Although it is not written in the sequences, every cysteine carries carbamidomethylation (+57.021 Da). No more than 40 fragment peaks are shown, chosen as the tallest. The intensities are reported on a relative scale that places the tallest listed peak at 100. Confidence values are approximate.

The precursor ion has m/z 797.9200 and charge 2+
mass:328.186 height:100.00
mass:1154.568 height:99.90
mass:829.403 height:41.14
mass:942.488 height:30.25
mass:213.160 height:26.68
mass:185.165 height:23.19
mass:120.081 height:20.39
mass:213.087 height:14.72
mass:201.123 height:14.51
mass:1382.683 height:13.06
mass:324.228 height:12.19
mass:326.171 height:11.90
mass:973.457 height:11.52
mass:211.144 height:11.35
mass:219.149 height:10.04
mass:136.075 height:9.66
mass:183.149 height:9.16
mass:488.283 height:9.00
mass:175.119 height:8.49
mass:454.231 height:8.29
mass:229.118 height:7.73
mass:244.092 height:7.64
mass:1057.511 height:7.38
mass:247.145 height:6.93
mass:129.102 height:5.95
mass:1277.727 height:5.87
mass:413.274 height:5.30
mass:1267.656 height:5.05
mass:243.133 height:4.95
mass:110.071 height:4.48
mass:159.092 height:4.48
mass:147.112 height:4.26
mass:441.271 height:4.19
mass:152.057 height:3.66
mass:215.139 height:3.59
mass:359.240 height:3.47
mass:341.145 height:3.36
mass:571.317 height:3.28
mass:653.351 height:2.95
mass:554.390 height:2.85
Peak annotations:
* 175.12 = y1 +R
* 359.24 = y3 +LA
* 488.28 = y4 +E
* 829.40 = y7 +PED
* 942.49 = y8 +L
* 1057.51 = y9 +D
* 1154.57 = y10 +P
* 1267.66 = y11 +L
* 1382.68 = y12 +D
* 213.16 = b2 +VL
* 328.19 = b3 +D
* 441.27 = b4 +L
* 653.35 = b6 +PD
* 185.17 = a2
* 413.27 = a4
* 183.15 = internal LP-CO
* 201.12 = internal LD-CO
* 211.14 = internal LP
* 213.09 = internal PD
* 215.14 = internal EL-CO
* 229.12 = internal LD
* 243.13 = internal EL
* 326.17 = internal DLP
Candidates, best first:
  VLDLPDLPEDELAR	99%
PTMs: none
Elemental formula: C70H115N17O25
Mass error: +0.3 ppm
Share of listed intensity explained: 79%
Backbone bonds with an ion: 9 of 13
Precursor neutral mass: 1593.825 Da
Specificity: one end was not made by the enzyme
Order not shown by the fragments: V1-L2, P8-D10, L12-A13

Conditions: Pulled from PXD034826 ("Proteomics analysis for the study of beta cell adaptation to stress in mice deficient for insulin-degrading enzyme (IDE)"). Sampled organism(s): Mus musculus. Sample conditions: strain: NOD; material: pancreatic islets. The digest was prepared with trypsin. The spectra were recorded on timsTOF. Fragment m/z values are singly charged equivalents where a charge could be assigned, and as recorded otherwise.